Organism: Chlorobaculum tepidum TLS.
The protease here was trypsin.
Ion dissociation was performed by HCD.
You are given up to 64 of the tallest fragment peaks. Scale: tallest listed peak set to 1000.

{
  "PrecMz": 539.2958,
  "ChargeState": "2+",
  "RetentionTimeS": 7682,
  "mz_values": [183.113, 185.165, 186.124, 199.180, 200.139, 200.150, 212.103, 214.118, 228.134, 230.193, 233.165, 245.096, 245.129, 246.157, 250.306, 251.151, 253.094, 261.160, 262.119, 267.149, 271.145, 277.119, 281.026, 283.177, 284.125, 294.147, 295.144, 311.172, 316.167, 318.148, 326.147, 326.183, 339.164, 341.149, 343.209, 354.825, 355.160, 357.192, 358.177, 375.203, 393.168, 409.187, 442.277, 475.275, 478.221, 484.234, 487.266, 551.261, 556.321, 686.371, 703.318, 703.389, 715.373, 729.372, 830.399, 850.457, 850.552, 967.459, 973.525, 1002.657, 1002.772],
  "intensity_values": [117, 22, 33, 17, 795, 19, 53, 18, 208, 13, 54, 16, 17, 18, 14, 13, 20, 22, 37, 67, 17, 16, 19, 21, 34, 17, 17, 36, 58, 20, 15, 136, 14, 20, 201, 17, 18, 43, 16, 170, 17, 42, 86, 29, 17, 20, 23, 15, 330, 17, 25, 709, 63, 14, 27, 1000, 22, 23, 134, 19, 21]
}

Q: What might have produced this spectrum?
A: NLFFNVPAR
P(correct): 0.99

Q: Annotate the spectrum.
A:
| m/z | ion |
|---|---|
| 186.12 | internal NV-CO |
| 200.14 | a(2) |
| 214.12 | internal NV |
| 228.13 | b(2) |
| 233.17 | internal LF-CO |
| 246.16 | y(2) |
| 261.16 | internal LF |
| 262.12 | internal FN |
| 267.15 | internal FF-CO |
| 295.14 | internal FF |
| 311.17 | internal NVP |
| 326.18 | y(3)-NH3 |
| 343.21 | y(3) |
| 357.19 | b(3)-H2O |
| 358.18 | b(3)-NH3 |
| 375.20 | b(3) |
| 409.19 | internal FFN |
| 442.28 | y(4) |
| 556.32 | y(5) |
| 703.39 | y(6) |
| 850.46 | y(7) |